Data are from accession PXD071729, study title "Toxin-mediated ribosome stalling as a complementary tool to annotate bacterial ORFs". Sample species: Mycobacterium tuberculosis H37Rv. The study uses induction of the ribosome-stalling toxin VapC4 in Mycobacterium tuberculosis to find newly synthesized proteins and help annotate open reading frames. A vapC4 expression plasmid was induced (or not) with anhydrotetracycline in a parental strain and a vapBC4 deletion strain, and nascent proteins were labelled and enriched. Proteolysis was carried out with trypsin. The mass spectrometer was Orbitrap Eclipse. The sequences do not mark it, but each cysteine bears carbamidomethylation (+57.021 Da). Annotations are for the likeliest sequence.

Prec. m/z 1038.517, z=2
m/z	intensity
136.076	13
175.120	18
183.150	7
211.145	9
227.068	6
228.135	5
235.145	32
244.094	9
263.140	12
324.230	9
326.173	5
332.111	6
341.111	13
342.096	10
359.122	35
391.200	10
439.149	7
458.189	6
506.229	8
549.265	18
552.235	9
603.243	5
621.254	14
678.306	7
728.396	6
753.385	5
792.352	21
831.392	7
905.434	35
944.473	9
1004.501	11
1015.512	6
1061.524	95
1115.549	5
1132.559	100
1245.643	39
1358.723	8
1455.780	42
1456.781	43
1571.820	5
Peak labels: 175.120 y1, 549.265 y5, 678.306 y6, 792.352 y7, 905.434 y8, 1004.501 y9, 1061.524 y10, 1132.559 y11, 1245.643 y12, 1358.723 y13, 1455.780 y14, 728.396 y14++, 263.140 b2, 391.200 b3, 506.229 b4, 621.254 b5, 831.392 b7, 944.473 b8, 1015.512 b9, 1115.549 y11-NH3, 603.243 b5-H2O, 235.145 a2, 183.150 int(PL-CO), 211.145 int(PL), 228.135 int(VQ), 244.094 int(QD), 324.230 int(PLL), 326.173 int(DPL), 359.122 int(QDD), 458.189 int(VQDD), 136.076 immonium Y, 1456.781 y14 13C
Top candidate: YVQDDPLLAGVLNESTADR [99%]
Chemical formula: C89H142N24O33
Calculated mass: 2075.0171 Da
Backbone bonds with an ion: 14 of 18
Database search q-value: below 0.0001
Taxon: Mycobacterium tuberculosis